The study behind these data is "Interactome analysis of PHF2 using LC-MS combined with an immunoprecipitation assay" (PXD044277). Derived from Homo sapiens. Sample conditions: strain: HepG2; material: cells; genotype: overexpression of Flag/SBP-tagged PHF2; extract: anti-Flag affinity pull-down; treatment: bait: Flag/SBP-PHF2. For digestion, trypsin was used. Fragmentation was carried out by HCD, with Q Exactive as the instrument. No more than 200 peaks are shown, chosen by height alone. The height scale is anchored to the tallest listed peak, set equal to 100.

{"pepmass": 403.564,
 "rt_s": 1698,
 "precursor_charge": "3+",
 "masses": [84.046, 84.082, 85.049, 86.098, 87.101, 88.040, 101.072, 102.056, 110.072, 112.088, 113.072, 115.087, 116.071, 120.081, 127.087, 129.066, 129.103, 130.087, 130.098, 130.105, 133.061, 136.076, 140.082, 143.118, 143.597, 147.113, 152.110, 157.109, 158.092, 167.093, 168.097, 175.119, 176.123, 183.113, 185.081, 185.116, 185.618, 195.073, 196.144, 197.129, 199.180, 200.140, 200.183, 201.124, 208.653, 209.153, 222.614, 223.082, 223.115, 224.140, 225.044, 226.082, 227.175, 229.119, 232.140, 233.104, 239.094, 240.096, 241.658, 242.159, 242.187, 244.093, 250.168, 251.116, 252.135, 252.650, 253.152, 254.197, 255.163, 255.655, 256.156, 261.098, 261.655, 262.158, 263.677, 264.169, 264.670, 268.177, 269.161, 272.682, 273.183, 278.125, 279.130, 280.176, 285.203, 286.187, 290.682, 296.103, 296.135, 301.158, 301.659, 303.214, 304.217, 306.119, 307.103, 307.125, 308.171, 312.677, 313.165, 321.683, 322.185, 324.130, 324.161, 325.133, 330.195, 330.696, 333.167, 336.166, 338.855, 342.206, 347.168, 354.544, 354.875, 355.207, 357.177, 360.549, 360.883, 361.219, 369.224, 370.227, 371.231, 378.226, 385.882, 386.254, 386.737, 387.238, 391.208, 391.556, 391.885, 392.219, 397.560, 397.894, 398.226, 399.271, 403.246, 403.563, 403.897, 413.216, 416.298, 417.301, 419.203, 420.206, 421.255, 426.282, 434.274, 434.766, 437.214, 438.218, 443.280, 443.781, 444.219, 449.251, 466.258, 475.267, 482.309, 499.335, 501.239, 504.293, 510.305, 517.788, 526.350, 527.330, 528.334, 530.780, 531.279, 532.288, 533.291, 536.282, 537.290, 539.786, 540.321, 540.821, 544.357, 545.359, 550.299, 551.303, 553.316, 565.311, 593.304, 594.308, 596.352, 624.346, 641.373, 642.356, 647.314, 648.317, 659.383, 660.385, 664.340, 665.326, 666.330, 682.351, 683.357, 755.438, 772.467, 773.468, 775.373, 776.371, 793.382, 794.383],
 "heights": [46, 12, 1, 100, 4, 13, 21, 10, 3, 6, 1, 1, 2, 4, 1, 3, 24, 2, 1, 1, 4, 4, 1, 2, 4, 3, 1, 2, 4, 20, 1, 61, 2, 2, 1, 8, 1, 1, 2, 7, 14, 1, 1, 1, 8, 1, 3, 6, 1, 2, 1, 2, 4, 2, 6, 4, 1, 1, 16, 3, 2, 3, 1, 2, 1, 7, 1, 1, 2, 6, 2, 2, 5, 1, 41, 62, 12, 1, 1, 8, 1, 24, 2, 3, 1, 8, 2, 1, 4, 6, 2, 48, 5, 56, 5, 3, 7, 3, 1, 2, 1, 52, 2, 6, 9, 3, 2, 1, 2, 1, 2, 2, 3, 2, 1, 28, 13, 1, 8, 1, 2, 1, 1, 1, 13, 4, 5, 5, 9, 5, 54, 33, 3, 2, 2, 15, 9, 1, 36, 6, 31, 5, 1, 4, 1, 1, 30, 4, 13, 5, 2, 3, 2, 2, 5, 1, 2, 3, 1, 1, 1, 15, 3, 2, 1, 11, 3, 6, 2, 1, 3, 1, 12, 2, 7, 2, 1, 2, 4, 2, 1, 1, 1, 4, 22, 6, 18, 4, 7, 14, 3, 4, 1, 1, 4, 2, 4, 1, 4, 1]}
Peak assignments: 86.098: L/I immonium, 264.169: y4-NH3^2, 175.119: y1, 306.119: b2-H2O, 397.560: prec-H2O^3, 324.130: b2, 303.214: y2, 84.046: E-H2O immonium, 416.298: y3, 397.894: prec-H2O^3 isotope, 419.203: b3-H2O, 437.214: b3, 360.549: y8^3, 647.314: b5-H2O, 101.072: Q immonium, 659.383: y5, 527.330: y4-NH3, 403.563: prec^3, 199.180: internal-LL-CO, 665.326: b5, 386.737: y6^2, 360.883: y8^3 isotope, 443.280: y7^2, 88.040: D immonium, 544.357: y4, 264.670: y4-NH3^2 isotope, 84.082: K-NH3 immonium, 532.288: b4-H2O, 102.056: a1, 403.897: prec^3 isotope, 330.195: y5^2, 208.653: y3^2, 286.187: y2-NH3, 272.682: y4^2, 550.299: b4, 308.171: internal-H(cam)L, 536.282: internal-H(cam)LLD, 417.301: y3 isotope, 648.317: b5-H2O isotope, 112.088: R-NH3 immonium, 325.133: b2 isotope, 443.781: y7^2 isotope, 304.217: y2 isotope, 420.206: b3-H2O isotope, 438.218: b3 isotope, 296.135: a2, 143.597: y2-NH3^2, 772.467: y6, 660.385: y5 isotope, 158.092: y1-NH3, 775.373: b6-H2O, 642.356: y5-NH3, 387.238: y6^2 isotope, 227.175: internal-LL, 87.101: L/I immonium isotope, 793.382: b6, 666.330: b5 isotope, 244.093: internal-DQ, 540.321: y8^2, 307.125: b2-H2O isotope, 533.291: b4-H2O isotope, 398.226: prec-H2O^3 2nd isotope, 280.176: internal-H(cam)L-CO, 528.334: y4-NH3 isotope, 330.696: y5^2 isotope, 110.072: H immonium, 176.123: y1 isotope, 399.271: y3-NH3, 545.359: y4 isotope, 324.161: b5-H2O^2, 537.290: internal-H(cam)LLD isotope, 157.109: y1-H2O, 333.167: b5^2, 242.187: internal-LK, 773.468: y6 isotope, 321.683: y5-NH3^2, 551.303: b4 isotope, 229.119: internal-LD, 641.373: y5-H2O, 285.203: y2-H2O, 421.255: internal-H(cam)LL, 209.153: y3^2 isotope, 357.177: internal-LDQ, 794.383: b6 isotope, 201.124: internal-LD-CO, 776.371: b6-H2O isotope, 152.110: y2^2, 85.049: E-H2O immonium isotope, 540.821: y8^2 isotope, 273.183: y4^2 isotope, 378.226: y6-NH3^2, 517.788: b8^2, 200.140: y3-NH3^2, 434.274: y7-H2O^2, 200.183: internal-LL-CO isotope, 755.438: y6-NH3, 322.185: y5-NH3^2 isotope, 434.766: y7-NH3^2, 361.219: y8^3 2nd isotope
Best candidate: EH(cam)LLDQLKR
Reliability: 0.80
Not ruled out: (cam)-EHLLDQLKR (0.05)
Source protein: Kinesin-like protein KIF11 (KIF11, P52732) | Organism: Homo sapiens